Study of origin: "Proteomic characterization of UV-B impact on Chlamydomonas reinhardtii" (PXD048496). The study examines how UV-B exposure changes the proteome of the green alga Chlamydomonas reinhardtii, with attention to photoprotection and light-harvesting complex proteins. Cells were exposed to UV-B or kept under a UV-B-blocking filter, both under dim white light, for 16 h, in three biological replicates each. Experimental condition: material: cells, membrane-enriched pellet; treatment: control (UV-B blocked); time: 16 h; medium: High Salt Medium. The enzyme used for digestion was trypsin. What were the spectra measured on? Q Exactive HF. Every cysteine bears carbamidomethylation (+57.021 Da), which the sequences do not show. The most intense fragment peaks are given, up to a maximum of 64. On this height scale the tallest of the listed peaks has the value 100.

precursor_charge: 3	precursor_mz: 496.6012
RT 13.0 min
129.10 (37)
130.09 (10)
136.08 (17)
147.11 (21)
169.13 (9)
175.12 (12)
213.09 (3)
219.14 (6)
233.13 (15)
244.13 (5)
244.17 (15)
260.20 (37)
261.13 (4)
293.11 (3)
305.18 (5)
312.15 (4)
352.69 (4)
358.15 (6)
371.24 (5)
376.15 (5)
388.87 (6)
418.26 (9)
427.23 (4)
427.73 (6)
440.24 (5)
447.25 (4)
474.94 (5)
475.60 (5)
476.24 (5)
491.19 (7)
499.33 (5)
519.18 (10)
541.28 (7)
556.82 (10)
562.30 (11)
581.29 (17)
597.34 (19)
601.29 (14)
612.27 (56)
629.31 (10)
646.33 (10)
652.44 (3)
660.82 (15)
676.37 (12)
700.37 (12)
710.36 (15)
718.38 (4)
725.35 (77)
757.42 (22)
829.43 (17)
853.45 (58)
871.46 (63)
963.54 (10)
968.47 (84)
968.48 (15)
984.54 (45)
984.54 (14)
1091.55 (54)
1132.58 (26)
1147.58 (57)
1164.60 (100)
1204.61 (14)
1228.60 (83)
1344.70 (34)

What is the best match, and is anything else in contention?
* M(+15.99)LDKLNERPDLK	99%

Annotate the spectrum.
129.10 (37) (y1-H2O)
130.09 (10) (y1-NH3)
136.08 (17) (unknown)
147.11 (21) (y1)
169.13 (9) (unknown)
175.12 (12) (unknown)
213.09 (3) (unknown)
219.14 (6) (unknown)
233.13 (15) (a2)
244.13 (5) (unknown)
244.17 (15) (unknown)
260.20 (37) (y2)
261.13 (4) (b2)
293.11 (3) (unknown)
305.18 (5) (unknown)
312.15 (4) (b3-CH4SO)
352.69 (4) (unknown)
358.15 (6) (unknown)
371.24 (5) (unknown)
376.15 (5) (b3)
388.87 (6) (unknown)
418.26 (9) (unknown)
427.23 (4) (y7-H2O(2+))
427.73 (6) (unknown)
440.24 (5) (unknown)
447.25 (4) (unknown)
474.94 (5) (unknown)
475.60 (5) (unknown)
476.24 (5) (unknown)
491.19 (7) (unknown)
499.33 (5) (unknown)
519.18 (10) (unknown)
541.28 (7) (unknown)
556.82 (10) (y9(2+))
562.30 (11) (unknown)
581.29 (17) (unknown)
597.34 (19) (unknown)
601.29 (14) (unknown)
612.27 (56) (unknown)
629.31 (10) (unknown)
646.33 (10) (unknown)
652.44 (3) (unknown)
660.82 (15) (unknown)
676.37 (12) (unknown)
700.37 (12) (unknown)
710.36 (15) (unknown)
718.38 (4) (unknown)
725.35 (77) (unknown)
757.42 (22) (y6)
829.43 (17) (unknown)
853.45 (58) (y7-H2O)
871.46 (63) (y7)
963.54 (10) (unknown)
968.47 (84) (unknown)
968.48 (15) (unknown)
984.54 (45) (unknown)
984.54 (14) (y8)
1091.55 (54) (unknown)
1132.58 (26) (unknown)
1147.58 (57) (unknown)
1164.60 (100) (b10-CH4SO)
1204.61 (14) (unknown)
1228.60 (83) (b10)
1344.70 (34) (unknown)